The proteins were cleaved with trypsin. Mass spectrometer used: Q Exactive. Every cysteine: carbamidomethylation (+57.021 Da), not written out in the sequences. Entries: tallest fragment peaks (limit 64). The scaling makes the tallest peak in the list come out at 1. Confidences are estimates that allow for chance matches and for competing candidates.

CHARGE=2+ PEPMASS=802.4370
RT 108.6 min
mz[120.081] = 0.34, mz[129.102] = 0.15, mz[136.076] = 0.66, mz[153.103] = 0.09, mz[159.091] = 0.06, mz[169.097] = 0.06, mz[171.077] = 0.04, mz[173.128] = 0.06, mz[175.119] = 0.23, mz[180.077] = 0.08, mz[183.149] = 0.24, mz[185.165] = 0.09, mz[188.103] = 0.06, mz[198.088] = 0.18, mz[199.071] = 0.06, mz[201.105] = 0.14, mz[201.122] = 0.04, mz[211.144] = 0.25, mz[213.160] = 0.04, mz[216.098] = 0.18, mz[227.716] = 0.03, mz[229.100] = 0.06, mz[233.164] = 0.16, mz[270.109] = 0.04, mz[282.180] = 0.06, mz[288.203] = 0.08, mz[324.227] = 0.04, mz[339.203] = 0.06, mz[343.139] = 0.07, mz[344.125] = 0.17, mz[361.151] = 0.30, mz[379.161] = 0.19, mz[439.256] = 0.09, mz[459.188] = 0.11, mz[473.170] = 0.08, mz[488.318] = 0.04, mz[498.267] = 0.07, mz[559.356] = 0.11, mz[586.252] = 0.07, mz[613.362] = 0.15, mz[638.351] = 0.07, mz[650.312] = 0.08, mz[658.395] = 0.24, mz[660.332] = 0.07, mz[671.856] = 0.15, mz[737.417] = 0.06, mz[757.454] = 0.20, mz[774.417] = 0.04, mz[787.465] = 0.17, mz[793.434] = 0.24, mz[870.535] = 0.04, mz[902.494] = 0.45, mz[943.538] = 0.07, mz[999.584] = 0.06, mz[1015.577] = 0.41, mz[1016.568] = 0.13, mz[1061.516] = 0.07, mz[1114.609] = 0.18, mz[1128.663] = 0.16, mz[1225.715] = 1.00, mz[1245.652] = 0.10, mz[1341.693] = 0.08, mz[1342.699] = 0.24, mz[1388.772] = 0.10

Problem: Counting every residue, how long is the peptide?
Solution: 14 residues long.

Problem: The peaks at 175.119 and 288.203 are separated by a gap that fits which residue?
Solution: It works out to 113.084, which fits leucine or isoleucine (L/I) (residue mass 113.084).

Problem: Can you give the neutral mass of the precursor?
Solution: Result 1602.859 Da; calc: (m/z − 1.00728) × 2.

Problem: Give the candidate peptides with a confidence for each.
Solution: QSYPLLDEVATVLR - confident, 99%

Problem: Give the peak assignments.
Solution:
imm(Y): 136.076
internal TV-CO: 173.128
y1: 175.119
internal PL-CO: 183.149
internal VL-CO: 185.165
a2: 188.103
b2-H2O: 198.088
b2-NH3: 199.071
internal TV: 201.122
internal PL: 211.144
internal VL: 213.160
b2: 216.098
y2: 288.203
internal PLL: 324.227
b3-H2O: 361.151
b3: 379.161
internal PLLD: 439.256
b4-NH3: 459.188
y4: 488.318
y5: 559.356
y11++: 613.362
y7: 787.465
prec-H2O++: 793.434
y8: 902.494
y9: 1015.577
y10: 1128.663
y11: 1225.715
y12: 1388.772